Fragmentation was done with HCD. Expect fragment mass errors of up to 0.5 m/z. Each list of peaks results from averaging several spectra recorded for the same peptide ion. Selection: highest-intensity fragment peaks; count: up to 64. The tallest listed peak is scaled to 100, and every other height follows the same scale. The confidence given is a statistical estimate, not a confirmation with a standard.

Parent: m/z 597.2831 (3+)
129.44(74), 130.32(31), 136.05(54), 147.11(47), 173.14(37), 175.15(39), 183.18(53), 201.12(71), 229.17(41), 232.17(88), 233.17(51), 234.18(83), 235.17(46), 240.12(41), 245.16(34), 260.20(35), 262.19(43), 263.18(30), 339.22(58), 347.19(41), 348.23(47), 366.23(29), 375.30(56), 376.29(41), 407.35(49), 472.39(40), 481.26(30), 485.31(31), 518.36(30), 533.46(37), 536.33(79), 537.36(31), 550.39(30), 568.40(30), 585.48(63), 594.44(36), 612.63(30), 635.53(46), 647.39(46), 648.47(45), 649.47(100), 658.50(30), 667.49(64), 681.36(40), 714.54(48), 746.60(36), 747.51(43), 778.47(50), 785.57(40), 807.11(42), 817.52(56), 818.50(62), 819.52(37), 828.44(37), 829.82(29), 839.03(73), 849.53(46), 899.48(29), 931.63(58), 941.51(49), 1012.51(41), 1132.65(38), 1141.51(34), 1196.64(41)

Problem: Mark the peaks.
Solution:
m/z 147.11: y1 +K
m/z 260.20: y2 +L
m/z 407.35: y3 +M[+15.9949]
m/z 536.33: y4 +E
m/z 649.47: y5 +I
m/z 778.47: y6 +E
m/z 849.53: y7 +A
m/z 1196.64: y10 +SME
m/z 667.49: y11++ +H
m/z 839.03: y14++ +DEV
m/z 229.17: b2 +LD
m/z 594.44: b5 +EVH
m/z 681.36: b6 +S
m/z 941.51: b8 +ME
m/z 1012.51: b9 +A
m/z 1141.51: b10 +E
m/z 518.36: y4-H2O
m/z 829.82: y14-H2O++
m/z 201.12: a2
m/z 537.36: y4 iso1

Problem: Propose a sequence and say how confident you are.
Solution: LDEVHSMEAEIEM[+15.9949]LK
Assignment confidence: 99%